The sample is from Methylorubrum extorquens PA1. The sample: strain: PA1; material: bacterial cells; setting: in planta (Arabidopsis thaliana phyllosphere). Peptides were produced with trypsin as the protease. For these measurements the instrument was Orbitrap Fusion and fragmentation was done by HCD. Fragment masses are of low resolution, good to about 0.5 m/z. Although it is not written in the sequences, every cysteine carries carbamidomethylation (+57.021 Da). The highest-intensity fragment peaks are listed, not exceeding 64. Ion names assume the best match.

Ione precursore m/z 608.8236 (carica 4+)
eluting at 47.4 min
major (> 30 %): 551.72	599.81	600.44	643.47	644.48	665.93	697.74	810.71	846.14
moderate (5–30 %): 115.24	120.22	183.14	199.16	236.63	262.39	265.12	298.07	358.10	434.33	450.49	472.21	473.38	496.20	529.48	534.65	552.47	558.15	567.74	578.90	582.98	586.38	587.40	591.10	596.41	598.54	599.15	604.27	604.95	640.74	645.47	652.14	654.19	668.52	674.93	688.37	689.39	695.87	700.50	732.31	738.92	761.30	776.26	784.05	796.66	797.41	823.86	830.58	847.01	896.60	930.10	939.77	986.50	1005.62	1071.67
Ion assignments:
m/z 262.39: y2
m/z 472.21: y4
m/z 529.48: y5
m/z 586.38: y6
m/z 643.47: y7
m/z 434.33: b5
m/z 654.19: b14(2+)
m/z 697.74: b15(2+)
m/z 810.71: b17(2+)
m/z 846.14: b18(2+)
m/z 700.50: b8-18
m/z 797.41: b9-18
m/z 587.40: y6 M+1
Match: MSGASGKVPAAIHVSPEAVGGGPISR
Posterior probability: 99%
Close rivals: none in contention
Modified residues: none | Chemical formula: C104H174N32O33S | Precursor mass error: +0.5 ppm | Matched intensity: 30% | Order taken from the database: M1-S5, G6-V14, P16-E17, P23-I24, S25-R26